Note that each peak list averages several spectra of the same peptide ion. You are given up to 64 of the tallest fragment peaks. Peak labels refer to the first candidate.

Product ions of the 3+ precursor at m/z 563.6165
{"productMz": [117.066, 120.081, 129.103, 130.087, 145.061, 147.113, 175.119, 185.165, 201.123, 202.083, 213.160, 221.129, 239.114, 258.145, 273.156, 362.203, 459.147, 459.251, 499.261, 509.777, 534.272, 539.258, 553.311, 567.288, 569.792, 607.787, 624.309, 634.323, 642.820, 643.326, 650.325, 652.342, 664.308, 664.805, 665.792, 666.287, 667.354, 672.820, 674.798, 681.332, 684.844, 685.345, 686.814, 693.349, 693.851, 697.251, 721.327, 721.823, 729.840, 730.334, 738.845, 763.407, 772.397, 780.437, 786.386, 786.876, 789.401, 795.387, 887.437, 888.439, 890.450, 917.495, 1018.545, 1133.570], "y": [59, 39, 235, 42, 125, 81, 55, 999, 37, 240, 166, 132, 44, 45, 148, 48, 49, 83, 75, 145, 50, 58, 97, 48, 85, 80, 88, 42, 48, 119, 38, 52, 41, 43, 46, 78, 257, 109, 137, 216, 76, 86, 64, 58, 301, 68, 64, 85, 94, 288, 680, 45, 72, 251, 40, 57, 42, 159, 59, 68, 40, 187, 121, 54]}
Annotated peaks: y1 +K 147.113, y4 +SYR 553.311, y5 +N 667.354, y6 +L 780.437, y7 +H 917.495, y7 2+ 459.251, y8 +T 1018.545, y8 2+ 509.777, y9 +D 1133.570, y9 2+ 567.288, y10 2+ +N 624.309, y11 2+ +N 681.332, y12 2+ +D 738.845, y13 2+ +I 795.387, b2 +VI 213.160, y1-H2O 129.103, y1-NH3 130.087, y5-NH3 650.325, y6-NH3 763.407, y11-NH3 2+ 672.820, y12-H2O 2+ 729.840, y12-NH3 2+ 730.334, y13-H2O 2+ 786.386, y13-NH3 2+ 786.876, a2 185.165, int NS 202.083, int TH 239.114, int DNND 459.147
Suggested sequence: VIDNNDTHLNSYRK
ID confidence: 0.99
Share of listed intensity explained: 64%; Cleavages seen: 11 of 13; Stretches of unproven order: S11-R13

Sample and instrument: Material from Escherichia coli was analysed. Fragmentation technique: HCD.